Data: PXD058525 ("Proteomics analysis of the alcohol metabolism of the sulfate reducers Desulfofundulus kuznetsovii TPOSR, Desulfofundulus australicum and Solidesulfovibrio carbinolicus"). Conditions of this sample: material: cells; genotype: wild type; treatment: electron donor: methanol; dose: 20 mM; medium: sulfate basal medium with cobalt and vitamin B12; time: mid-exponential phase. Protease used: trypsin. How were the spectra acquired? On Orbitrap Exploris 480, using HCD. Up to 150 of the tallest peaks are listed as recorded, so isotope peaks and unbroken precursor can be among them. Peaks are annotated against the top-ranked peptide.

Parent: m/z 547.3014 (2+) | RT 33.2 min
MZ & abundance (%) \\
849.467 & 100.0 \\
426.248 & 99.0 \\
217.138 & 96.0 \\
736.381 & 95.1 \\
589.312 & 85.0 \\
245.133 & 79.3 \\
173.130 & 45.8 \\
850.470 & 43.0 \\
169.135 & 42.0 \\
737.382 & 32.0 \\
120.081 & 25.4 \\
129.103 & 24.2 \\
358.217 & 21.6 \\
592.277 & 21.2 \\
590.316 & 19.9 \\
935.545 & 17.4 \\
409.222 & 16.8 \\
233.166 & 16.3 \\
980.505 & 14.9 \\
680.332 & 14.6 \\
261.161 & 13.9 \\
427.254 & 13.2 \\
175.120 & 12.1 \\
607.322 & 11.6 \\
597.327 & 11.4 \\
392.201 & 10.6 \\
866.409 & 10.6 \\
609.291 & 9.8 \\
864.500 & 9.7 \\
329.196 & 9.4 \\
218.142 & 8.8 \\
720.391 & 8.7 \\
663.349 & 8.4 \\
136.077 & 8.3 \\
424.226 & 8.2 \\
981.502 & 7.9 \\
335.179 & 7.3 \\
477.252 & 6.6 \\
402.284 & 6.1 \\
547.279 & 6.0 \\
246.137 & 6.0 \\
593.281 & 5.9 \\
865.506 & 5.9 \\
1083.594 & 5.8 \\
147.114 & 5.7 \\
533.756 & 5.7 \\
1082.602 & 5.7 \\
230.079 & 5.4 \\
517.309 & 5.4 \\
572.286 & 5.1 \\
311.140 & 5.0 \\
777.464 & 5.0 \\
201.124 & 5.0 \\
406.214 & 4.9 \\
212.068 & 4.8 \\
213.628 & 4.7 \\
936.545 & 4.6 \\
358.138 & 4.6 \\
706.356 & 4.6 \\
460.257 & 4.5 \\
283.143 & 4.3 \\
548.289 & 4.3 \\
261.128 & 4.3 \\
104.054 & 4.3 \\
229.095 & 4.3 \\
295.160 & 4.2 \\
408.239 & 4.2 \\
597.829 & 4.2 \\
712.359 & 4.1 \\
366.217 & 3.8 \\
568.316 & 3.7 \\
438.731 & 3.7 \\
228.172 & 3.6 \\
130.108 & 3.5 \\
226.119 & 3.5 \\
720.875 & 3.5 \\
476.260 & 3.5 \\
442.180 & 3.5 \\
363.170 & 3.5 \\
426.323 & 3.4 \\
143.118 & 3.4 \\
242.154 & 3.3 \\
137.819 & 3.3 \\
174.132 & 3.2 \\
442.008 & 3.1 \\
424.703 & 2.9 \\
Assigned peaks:
ion	m/z
y1 +R	175.120
y3 +PG	329.196
y4 +P	426.248
y4^2+	213.628
y5 +Y	589.312
y5^2+	295.160
y6 +F	736.381
y7 +L	849.467
y8 +M	980.505
b2 +IM	245.133
b3 +L	358.217
y4-H2O	408.239
y4-NH3	409.222
y5-NH3	572.286
a2	217.138
internal LF-CO	233.166
internal LF	261.161
internal FY-CO	283.143
internal FY	311.140
internal MLF	392.201
internal LFY	424.226
Imm-M	104.054
Imm-F	120.081
Imm-Y	136.077
a2 iso1	218.142
b2 iso1	246.137
y4 iso1	427.254
y5 iso1	590.316
y6 iso1	737.382
y7 iso1	850.470
y8 iso1	981.502
Sequence: IMLFYPPGR, 99%
Mods: none; Elemental formula: C53H80N12O11S; Calculated monoisotopic mass: 1092.5790 Da; Mass error: +8.4 ppm; From protein: Short-chain dehydrogenase (C3Y92_01135, A0A4P6HGP2); Location: 4-12
Likely co-fragmented peptide: SLNNQFASFIDKVR, charge 3, m/z 546.96; its peaks: b2 201.124, y3 402.284, y4 517.309, y6 777.464, y7 864.500, y9 1082.602